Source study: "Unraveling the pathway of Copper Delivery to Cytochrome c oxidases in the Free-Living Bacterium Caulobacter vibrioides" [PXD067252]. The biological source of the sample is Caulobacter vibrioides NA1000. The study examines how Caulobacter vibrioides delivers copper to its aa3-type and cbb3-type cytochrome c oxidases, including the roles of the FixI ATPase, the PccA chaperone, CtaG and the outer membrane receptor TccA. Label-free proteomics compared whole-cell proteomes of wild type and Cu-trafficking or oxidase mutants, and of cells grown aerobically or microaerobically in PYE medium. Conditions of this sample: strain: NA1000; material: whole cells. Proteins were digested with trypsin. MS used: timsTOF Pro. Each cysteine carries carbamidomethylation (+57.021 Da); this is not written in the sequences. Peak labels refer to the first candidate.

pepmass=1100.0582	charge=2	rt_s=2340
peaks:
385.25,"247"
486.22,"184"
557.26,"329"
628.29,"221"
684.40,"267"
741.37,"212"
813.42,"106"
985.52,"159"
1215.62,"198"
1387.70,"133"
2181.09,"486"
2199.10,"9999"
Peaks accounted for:
  385.25 y3 +PIR
  684.40 y6 +NGK
  985.52 y8 +WD
  1215.62 y10 +ET
  1387.70 y12 +TA
  486.22 b4
  557.26 b5 +A
  628.29 b6 +A
  741.37 b7 +L
  813.42 y15-17^2
  2199.10 precursor
Plausible peptides:
* EENLAALATAETWDNGKPIR (prob. 90%)
Modified residues: none
Formula: C95H151N27O33
Intensity explained: 96%
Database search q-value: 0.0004
Source protein: Aldehyde dehydrogenase (CCNA_03695, A0A0H3CCV8)
Protein positions: 92-111
Protein's organism: Caulobacter vibrioides
Precursor neutral mass: 2198.102 Da
Specificity: one end was not made by the enzyme
Residues whose order the peaks leave open: E1-L4, T9-A10, E11-T12, W13-D14, N15-K17, P18-R20